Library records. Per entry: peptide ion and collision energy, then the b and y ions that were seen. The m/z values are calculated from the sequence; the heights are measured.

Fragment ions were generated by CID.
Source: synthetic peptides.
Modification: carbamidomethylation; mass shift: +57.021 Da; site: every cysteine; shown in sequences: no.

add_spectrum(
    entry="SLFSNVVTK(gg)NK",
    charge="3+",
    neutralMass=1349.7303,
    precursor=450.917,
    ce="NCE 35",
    msms=[(201.123,140,"b2+"),(261.156,20,"y2+"),(302.674,20,"y4++"),(348.192,20,"b3+"),(352.208,40,"y5++"),(435.224,20,"b4+"),(458.764,20,"y7++"),(502.280,70,"y8++"),(503.294,50,"y3+"),(545.798,20,"b9++"),(549.267,10,"b5+"),(575.814,999,"y9++"),(604.341,150,"y4+"),(632.356,10,"y10++"),(648.335,70,"b6+"),(703.410,40,"y5+")]
)

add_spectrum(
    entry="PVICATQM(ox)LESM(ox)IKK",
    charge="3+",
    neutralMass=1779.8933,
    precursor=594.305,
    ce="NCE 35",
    msms=[(197.128,60,"b2+"),(310.213,30,"b3+"),(311.683,20,"y5++"),(388.292,40,"y3+"),(432.747,10,"y7++"),(470.243,20,"b4+"),(506.264,20,"y8++"),(535.327,10,"y4+"),(541.280,40,"b5+"),(570.294,20,"y9++"),(620.817,30,"y10++"),(622.359,50,"y5+"),(656.336,70,"y11++"),(736.351,270,"y12++"),(751.402,60,"y6+"),(770.387,30,"b7+"),(792.893,999,"y13++"),(817.901,20,"b14++"),(842.428,90,"y14++"),(864.486,40,"y7+"),(917.422,20,"b8+"),(1011.521,10,"y8+")]
)

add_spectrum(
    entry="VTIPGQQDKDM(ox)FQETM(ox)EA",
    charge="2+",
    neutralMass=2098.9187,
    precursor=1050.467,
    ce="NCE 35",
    msms=[(467.181,20,"y4+"),(596.223,20,"y5+"),(724.282,30,"y6+"),(817.380,20,"b14++"),(839.426,20,"b8+"),(867.904,20,"b15++"),(871.350,20,"y7+"),(893.867,999,"y15++"),(941.422,40,"b16++"),(950.409,150,"y16++"),(1000.932,20,"y17++"),(1005.943,170,"b17++"),(1018.386,200,"y8+"),(1133.413,10,"y9+"),(1229.583,20,"b11+"),(1261.508,30,"y10+"),(1376.651,80,"b12+"),(1504.593,60,"y12+"),(1633.753,50,"b14+"),(1734.800,20,"b15+"),(1786.726,10,"y15+")]
)

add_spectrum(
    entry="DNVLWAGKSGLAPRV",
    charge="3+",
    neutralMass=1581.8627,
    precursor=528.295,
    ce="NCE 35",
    msms=[(230.077,261,"b2+"),(274.187,87,"y2+"),(329.146,348,"b3+"),(371.240,478,"y3+"),(414.259,174,"y8++"),(442.277,869,"y4+"),(478.288,739,"y10++"),(486.251,130,"b9++"),(514.762,174,"b10++"),(555.361,174,"y5+"),(571.304,999,"b11++"),(606.822,521,"b12++"),(612.383,261,"y6+"),(628.309,912,"b5+"),(655.349,87,"b13++"),(677.404,434,"y13++"),(699.415,261,"y7+"),(733.399,174,"b14++"),(734.425,43,"y14++"),(827.510,87,"y8+"),(884.531,43,"y9+")]
)

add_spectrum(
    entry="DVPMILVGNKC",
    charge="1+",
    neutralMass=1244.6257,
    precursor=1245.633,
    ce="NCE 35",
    msms=[(421.186,20,"y3+"),(443.196,50,"b4+"),(478.208,150,"y4+"),(556.280,120,"b5+"),(577.276,190,"y5+"),(669.364,310,"b6+"),(690.360,240,"y6+"),(768.432,210,"b7+"),(803.444,110,"y7+"),(825.454,80,"b8+"),(934.485,30,"y8+"),(939.497,80,"b9+"),(1031.538,999,"y9+"),(1067.592,80,"b10+"),(1130.606,500,"y10+")]
)

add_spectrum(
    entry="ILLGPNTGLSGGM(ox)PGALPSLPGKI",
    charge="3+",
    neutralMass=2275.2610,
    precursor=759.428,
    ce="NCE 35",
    msms=[(227.175,20,"b2+"),(260.197,20,"y2+"),(317.218,20,"y3+"),(340.259,40,"b3+"),(356.224,60,"y7++"),(397.281,30,"b4+"),(412.766,50,"y8++"),(414.271,999,"y4+"),(476.795,10,"y10++"),(494.334,20,"b5+"),(525.321,240,"y11++"),(527.355,40,"y5+"),(598.839,30,"y12++"),(608.377,40,"b6+"),(614.387,90,"y6+"),(627.350,30,"y13++"),(655.860,30,"y14++"),(699.376,90,"y15++"),(709.424,90,"b7+"),(711.440,420,"y7+"),(784.429,160,"y17++"),(824.524,90,"y8+"),(834.953,20,"y18++"),(879.530,90,"b9+"),(891.975,10,"y19++"),(895.561,40,"y9+"),(940.501,20,"y20++"),(952.583,20,"y10+"),(966.562,70,"b10+"),(969.012,70,"y21++"),(1023.583,20,"b11+"),(1025.554,210,"y22++"),(1049.635,150,"y11+"),(1073.090,30,"b23++"),(1080.605,40,"b12+"),(1082.096,30,"y23++"),(1227.640,220,"b13+"),(1452.752,60,"b16+"),(1565.836,220,"b17+"),(1567.851,90,"y17+")]
)

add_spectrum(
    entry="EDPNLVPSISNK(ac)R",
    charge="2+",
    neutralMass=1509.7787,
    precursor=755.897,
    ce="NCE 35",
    msms=[(546.299,50,"y4+"),(569.257,80,"b5+"),(633.862,150,"y11++"),(668.325,589,"b6+"),(668.841,50,"b12++"),(746.416,30,"y6+"),(843.468,999,"y7+"),(942.537,140,"y8+"),(965.494,20,"b9+")]
)